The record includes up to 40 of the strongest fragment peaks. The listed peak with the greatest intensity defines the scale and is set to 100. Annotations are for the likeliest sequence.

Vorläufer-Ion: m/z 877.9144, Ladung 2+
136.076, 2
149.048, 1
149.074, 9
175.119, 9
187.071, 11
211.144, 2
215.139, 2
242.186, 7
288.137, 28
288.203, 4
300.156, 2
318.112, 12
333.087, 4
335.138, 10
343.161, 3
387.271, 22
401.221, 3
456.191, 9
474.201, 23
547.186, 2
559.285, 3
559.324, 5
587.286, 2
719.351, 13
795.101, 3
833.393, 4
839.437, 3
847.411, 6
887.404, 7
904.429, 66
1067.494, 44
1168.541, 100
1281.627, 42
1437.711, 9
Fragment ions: y1 +R (175.119) | y2 +L (288.203) | y3 +V (387.271) | y5 +GD (559.324) | y6 +C(cam) (719.351) | y7 +Q (847.411) | y8 +G (904.429) | y9 +Y (1067.494) | y10 +T (1168.541) | y11 +I (1281.627) | y12 +K(fo) (1437.711) | b2 +GE (187.071) | b3 +M (318.112) | b4 +K(fo) (474.201) | b5 +I (587.286) | y8-NH3 (887.404) | b4-H2O (456.191) | b7-H2O (833.393) | IT internal (215.139) | MK(fo) internal (288.137) | C(cam)GD internal (333.087) | MK(fo)I internal (401.221) | Y immonium (136.076)
Putative IDs:
1. GEMK(fo)ITYGQC(cam)GDVLR, 90%
Modifications: formylation on K4 and carbamidomethylation on C10 | Elemental formula: C73H119N21O25S2 | Calculated monoisotopic mass: 1753.8127 Da | Precursor mass error: +0.9 ppm | Intensity explained: 90% | Bonds covered: 12 of 14

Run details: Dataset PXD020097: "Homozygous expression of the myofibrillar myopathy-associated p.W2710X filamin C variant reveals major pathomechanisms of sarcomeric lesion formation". Origin (species): Mus musculus. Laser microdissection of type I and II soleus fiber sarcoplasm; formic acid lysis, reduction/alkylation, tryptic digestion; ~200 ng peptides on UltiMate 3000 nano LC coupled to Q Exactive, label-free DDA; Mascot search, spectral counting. Recorded for this sample: material: soleus muscle fiber sarcoplasm, laser-microdissected; extract: tryptic digest. Peptides were produced with trypsin as the protease. Data acquired on Q Exactive.